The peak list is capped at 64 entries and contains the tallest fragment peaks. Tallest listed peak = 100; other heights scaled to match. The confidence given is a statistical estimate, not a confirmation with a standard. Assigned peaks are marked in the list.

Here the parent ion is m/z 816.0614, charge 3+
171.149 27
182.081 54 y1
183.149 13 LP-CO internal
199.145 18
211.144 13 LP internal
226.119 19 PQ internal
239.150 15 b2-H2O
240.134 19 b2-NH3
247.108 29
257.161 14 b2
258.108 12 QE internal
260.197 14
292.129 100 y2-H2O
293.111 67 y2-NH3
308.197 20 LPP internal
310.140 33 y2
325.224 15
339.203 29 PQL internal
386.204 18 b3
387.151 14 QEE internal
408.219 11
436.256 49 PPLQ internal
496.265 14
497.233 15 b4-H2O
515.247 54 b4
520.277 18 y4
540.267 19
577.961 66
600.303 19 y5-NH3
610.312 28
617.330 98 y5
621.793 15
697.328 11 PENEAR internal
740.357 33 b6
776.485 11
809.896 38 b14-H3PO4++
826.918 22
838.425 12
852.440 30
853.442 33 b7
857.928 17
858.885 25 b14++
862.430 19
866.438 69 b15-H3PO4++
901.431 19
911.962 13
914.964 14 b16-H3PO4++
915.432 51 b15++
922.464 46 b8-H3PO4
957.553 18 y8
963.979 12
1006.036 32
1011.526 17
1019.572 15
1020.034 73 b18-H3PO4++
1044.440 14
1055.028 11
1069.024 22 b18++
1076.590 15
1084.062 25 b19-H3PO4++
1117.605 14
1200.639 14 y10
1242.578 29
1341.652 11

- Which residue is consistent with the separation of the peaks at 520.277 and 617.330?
  The difference is 97.053, which corresponds to proline (P), residue mass 97.053.

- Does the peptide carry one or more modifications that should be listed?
  Yep: phosphorylation on S8.

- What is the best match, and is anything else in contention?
  KQEEPQLS[Phospho]PENEARLPPLQY (0.98)

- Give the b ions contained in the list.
  b2, b3, b4, b6, b7, b14, b15 and b18.

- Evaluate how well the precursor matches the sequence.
  Using the theoretical m/z of 816.0598, one obtains an error of +1.9 ppm.

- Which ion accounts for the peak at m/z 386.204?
  m/z 386.204 is due to b3, that is, the first 3 residues (KQE), charge 1+.

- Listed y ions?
  y1, y2, y4, y5, y8 and y10.